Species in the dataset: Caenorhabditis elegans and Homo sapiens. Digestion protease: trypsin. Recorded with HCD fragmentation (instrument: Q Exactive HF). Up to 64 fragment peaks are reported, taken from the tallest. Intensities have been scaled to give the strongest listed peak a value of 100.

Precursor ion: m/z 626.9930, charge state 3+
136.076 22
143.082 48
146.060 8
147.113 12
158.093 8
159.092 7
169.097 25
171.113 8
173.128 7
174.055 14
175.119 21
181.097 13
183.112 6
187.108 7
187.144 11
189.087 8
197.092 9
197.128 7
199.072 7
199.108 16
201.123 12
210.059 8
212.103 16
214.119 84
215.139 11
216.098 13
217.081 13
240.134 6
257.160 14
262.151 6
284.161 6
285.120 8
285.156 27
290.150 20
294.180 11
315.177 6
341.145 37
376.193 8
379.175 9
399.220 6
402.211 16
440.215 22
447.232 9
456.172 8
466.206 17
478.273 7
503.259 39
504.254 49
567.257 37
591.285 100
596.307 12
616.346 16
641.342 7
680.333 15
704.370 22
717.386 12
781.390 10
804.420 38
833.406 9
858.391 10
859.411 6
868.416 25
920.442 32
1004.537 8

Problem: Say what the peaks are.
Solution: 175.119 y1, 379.175 y3, 466.206 y4, 567.257 y5, 680.333 y6, 781.390 y7, 868.416 y8, 143.082 b2, 214.119 b3, 285.156 b4, 158.093 y1-NH3, 315.177 y3-CH4SO, 402.211 y4-CH4SO, 503.259 y5-CH4SO, 616.346 y6-CH4SO, 717.386 y7-CH4SO, 804.420 y8-CH4SO, 1004.537 y10-CH4SO, 257.160 a4, 240.134 internal AAP

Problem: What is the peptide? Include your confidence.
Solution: AAAAPTISQSISTLTSGM(+15.99)R (confidence 0.99)

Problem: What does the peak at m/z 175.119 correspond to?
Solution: At m/z 175.119: y1, corresponding to the last residue (R), charge 1+.

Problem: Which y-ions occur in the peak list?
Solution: y1, y3, y4, y5, y6, y7 and y8.

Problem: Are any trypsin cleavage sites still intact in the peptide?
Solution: No, none.

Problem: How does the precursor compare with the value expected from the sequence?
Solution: The theoretical value, m/z 626.9912, yields a relative error of +2.9 ppm.